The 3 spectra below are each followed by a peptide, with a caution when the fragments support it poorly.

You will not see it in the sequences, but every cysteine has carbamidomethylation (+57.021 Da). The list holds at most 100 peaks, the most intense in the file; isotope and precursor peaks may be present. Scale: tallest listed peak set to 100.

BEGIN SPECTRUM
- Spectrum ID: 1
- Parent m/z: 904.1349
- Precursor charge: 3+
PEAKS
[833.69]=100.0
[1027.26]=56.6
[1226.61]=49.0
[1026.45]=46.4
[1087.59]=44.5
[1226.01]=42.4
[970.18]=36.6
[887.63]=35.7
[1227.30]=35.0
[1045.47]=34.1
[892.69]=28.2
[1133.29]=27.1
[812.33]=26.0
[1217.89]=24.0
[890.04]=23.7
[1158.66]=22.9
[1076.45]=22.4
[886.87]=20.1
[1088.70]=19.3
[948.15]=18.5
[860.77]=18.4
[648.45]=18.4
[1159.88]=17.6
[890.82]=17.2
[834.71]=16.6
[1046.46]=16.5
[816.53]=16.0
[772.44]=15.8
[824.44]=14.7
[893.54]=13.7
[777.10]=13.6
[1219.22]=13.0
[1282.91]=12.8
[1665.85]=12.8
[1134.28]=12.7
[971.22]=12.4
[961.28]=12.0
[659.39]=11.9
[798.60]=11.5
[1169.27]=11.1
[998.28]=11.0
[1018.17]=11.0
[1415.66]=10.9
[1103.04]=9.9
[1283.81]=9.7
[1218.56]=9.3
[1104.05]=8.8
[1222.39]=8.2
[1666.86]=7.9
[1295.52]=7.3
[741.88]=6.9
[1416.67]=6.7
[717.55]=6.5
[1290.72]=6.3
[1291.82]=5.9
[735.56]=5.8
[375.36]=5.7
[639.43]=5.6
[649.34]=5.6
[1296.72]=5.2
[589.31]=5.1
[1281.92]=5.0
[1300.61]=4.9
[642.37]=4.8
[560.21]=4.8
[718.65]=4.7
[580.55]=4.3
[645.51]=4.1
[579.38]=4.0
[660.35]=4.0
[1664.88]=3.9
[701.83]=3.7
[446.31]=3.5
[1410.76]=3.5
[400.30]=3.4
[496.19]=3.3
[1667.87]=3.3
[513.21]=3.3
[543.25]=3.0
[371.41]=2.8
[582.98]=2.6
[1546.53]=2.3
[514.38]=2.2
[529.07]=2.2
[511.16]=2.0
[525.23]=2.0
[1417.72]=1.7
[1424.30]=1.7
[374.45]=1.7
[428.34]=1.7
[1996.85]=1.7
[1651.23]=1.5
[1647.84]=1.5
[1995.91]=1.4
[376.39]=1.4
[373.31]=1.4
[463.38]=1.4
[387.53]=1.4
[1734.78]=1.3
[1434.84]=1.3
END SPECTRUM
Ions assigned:
mz,ion
589.31,y5
717.55,y6 +Q
816.53,y7 +V
887.63,y8 +A
1087.59,y10 +SI
1158.66,y11 +A
1295.52,y12 +H
648.45,y12^2+
1410.76,y13 +D
1665.85,y16 +PGT
833.69,y16^2+
890.04,y17^2+ +L
970.18,y18^2+ +C
1026.45,y19^2+ +L
1076.45,y20^2+ +V
1226.61,y23^2+ +GKN(deam)
860.77,y24^3+ +Q
560.21,b5
659.39,b6 +V
772.44,b7 +L
1045.47,b9 +CL
1300.61,b12 +PGT
1415.66,b13 +D
777.10,b14^2+ +H
812.33,b15^2+ +A
948.15,b18^2+ +SIA
1218.56,b23^2+
1282.91,b24^2+ +E
639.43,y12-H2O^2+
824.44,y16-H2O^2+
543.25,b5-NH3
660.35,b6 M+1
1046.46,b9 M+1
1088.70,y10 M+1
1416.67,b13 M+1
1666.86,y16 M+1
Match: MQGKN(deam)VLCLPGTDHASIAVQSILEK, probability 0.55; else MQ(deam)GKNVLCLPGTDHASIAVQSILEK, probability 0.40
Too few site-determining ions to place the modification firmly.
Source protein: Valine--tRNA ligase (valS, A0A2P7EF40)

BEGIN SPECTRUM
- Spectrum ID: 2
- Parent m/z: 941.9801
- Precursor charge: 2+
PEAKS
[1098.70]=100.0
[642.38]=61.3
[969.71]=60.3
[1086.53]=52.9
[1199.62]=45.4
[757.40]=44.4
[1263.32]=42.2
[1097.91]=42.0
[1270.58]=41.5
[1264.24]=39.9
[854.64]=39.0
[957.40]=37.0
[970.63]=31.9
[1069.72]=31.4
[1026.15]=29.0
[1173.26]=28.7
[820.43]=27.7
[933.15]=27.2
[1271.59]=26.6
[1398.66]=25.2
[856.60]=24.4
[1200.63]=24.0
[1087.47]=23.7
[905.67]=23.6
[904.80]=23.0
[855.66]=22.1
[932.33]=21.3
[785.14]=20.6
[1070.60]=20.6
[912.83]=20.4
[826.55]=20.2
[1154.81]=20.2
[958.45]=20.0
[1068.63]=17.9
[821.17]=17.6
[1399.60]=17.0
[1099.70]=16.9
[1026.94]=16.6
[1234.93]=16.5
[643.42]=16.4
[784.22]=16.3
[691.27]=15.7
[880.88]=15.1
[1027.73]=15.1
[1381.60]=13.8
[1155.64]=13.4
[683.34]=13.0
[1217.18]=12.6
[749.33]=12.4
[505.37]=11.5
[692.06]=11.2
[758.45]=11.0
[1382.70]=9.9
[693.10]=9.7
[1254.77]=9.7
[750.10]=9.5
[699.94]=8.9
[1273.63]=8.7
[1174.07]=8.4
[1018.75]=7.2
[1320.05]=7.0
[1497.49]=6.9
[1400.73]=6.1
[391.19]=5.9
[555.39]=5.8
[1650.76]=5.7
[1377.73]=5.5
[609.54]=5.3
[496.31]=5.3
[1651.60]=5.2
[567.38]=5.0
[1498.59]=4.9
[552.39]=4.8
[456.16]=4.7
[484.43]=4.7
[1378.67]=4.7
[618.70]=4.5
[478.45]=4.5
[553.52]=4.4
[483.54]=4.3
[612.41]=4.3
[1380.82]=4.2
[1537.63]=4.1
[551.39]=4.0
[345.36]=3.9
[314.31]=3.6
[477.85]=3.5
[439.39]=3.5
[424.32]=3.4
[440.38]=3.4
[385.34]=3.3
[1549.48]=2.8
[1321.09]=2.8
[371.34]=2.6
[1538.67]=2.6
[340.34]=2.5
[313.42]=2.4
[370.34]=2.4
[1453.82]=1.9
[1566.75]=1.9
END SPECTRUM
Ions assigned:
mz,ion
345.36,y3 +LGR
505.37,y4 +C
642.38,y5 +H
757.40,y6 +D
957.40,y8 +TV
1086.53,y9 +E
1199.62,y10 +I
1270.58,y11 +A
1398.66,y12 +Q
699.94,y12^2+
749.33,y13^2+ +V
785.14,y14^2+ +A
820.43,y15^2+ +A
314.31,b3 +LEA
385.34,b4 +A
484.43,b5 +V
612.41,b6 +Q
683.34,b7 +A
1377.73,b13
1537.63,b14 +C
1650.76,b15 +L
854.64,b16^2+ +G
1380.82,y12-H2O
932.33,p-H2O^2+
643.42,y5 M+1
758.45,y6 M+1
958.45,y8 M+1
1087.47,y9 M+1
1200.63,y10 M+1
1271.59,y11 M+1
1378.67,b13 M+1
1399.60,y12 M+1
1538.67,b14 M+1
1651.60,b15 M+1
Match: LEAAVQAIETVDHCLGR at M+1, probability 0.99
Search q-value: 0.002; Source protein: 2,3-bisphosphoglycerate-independent phosphoglycerate mutase (gpmI, B1XJ47); Order not shown by the fragments: L1-E2, T10-V11

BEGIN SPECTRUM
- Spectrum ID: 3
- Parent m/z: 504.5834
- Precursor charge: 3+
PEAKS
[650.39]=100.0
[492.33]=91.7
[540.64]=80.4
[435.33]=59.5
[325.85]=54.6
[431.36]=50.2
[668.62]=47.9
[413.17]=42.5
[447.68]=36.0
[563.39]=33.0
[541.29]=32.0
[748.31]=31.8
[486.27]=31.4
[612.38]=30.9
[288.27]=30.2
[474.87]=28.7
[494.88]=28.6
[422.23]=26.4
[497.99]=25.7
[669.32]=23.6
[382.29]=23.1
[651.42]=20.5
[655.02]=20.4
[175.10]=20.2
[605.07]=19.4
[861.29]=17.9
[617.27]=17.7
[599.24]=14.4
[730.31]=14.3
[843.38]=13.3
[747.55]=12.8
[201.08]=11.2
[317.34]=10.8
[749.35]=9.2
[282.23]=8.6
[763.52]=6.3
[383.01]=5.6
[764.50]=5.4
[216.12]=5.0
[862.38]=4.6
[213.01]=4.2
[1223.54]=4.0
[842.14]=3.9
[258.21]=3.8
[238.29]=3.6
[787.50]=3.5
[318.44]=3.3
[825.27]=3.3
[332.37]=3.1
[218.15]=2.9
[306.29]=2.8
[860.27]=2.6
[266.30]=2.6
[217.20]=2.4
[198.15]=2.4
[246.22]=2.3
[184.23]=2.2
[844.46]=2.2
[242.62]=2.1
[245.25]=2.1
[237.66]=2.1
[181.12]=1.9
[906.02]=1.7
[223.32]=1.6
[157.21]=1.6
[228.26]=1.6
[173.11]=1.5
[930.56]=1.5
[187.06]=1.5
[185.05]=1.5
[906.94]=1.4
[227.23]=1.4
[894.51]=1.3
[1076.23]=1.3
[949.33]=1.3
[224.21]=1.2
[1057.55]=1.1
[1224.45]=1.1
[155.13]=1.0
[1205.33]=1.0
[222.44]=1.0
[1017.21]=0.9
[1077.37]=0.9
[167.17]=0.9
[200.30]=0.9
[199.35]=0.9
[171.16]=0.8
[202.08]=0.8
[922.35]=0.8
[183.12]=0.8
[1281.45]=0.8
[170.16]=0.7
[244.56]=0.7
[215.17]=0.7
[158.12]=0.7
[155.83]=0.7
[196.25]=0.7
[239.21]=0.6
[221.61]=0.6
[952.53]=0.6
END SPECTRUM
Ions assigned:
mz,ion
175.10,y1 +R
288.27,y2 +I
435.33,y3 +F
218.15,y3^2+
563.39,y4 +Q
282.23,y4^2+
650.39,y5 +S
325.85,y5^2+
763.52,y6 +I
382.29,y6^2+
894.51,y7 +M
447.68,y7^2+
540.64,y9^2+ +GE
216.12,b4^2+
617.27,b6 +GE
748.31,b7 +M
861.29,b8 +I
431.36,b8^2+
474.87,b9^2+ +S
1223.54,b11 +QF
612.38,b11^2+
668.62,b12^2+ +I
413.17,b4-H2O
599.24,b6-H2O
730.31,b7-H2O
843.38,b8-H2O
422.23,b8-H2O^2+
651.42,y5 M+1
749.35,b7 M+1
844.46,b8-H2O M+1
862.38,b8 M+1
1224.45,b11 M+1
Match: ETAEGEMISQFIR at M+1, probability 0.90
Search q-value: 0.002; Source protein: DNA-directed RNA polymerase subunit gamma (rpoC1, Q55085); Order not shown by the fragments: E1-E4, G5-E6

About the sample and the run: Species listed for the study: Synechococcus sp. and Picosynechococcus sp. PCC 7002. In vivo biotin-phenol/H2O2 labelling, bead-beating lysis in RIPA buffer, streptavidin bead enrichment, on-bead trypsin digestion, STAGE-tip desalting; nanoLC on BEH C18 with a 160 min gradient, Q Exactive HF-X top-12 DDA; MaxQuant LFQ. Enzyme used for proteolysis: trypsin. The mass spectrometer was Q Exactive HF-X. Fragment masses are of low resolution, good to about 0.5 m/z.